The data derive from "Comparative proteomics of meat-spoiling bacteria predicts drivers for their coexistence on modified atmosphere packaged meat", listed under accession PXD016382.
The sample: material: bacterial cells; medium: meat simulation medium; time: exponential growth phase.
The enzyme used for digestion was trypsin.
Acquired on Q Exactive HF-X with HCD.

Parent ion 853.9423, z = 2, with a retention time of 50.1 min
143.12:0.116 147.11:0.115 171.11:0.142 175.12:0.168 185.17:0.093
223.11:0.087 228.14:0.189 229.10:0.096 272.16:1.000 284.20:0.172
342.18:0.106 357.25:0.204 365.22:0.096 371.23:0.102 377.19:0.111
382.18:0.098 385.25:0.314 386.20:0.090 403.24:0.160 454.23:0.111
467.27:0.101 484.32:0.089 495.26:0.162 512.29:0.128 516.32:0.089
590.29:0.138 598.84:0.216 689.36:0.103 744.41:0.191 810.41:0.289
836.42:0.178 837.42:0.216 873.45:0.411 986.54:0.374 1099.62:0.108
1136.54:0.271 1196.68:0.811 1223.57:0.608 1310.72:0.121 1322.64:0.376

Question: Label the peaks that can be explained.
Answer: 147.11 = y1; 272.16 = b3; 284.20 = int(GLI); 357.25 = a4; 385.25 = b4; 484.32 = b5; 590.29 = y5; 689.36 = y6; 836.42 = y7; 1136.54 = y10; 1223.57 = y11; 1322.64 = y12

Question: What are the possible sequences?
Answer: TGLIVSGDQFVQDEAK
Probability correct: 99%